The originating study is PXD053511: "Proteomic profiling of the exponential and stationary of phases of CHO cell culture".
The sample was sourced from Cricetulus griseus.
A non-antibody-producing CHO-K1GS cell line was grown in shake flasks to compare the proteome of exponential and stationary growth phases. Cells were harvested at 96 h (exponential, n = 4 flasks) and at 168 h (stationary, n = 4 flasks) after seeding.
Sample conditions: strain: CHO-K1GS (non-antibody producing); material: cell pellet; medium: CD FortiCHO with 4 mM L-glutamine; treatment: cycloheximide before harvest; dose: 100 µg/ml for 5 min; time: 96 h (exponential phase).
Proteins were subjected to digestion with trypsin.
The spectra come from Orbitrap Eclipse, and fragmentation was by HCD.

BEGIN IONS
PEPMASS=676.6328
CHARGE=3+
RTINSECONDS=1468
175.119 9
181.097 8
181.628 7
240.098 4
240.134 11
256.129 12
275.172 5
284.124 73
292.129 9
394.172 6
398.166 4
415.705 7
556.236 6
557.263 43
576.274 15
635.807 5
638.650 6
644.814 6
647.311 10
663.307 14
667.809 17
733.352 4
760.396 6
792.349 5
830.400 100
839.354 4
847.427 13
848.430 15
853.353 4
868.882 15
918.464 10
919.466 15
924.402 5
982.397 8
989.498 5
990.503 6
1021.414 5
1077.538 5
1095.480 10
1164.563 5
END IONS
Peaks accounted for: 175.119: y(1)+, 576.274: y(5)+, 663.307: y(6)+, 792.349: y(7)+, 1021.414: y(9)+, 868.882: y(15)++, 292.129: b(2)+, 924.402: y(16)-NH3++
Candidates, best first:
* YQDTEKELNDESGESQR (confidence 90%)
Mods: none | Backbone bonds with an ion: 6 of 16 | Precursor neutral mass: 2026.877 Da | Residues whose order the peaks leave open: Y1-Q2, D3-L8, N9-D10, G13-Q16
Likely also present: STSSAASLASQGER, 2+, precursor 676.33. Ions: 647.311: y(6)+, 760.396: y(7)+, 847.427: y(8)+, 918.464: y(9)+, 989.498: y(10)+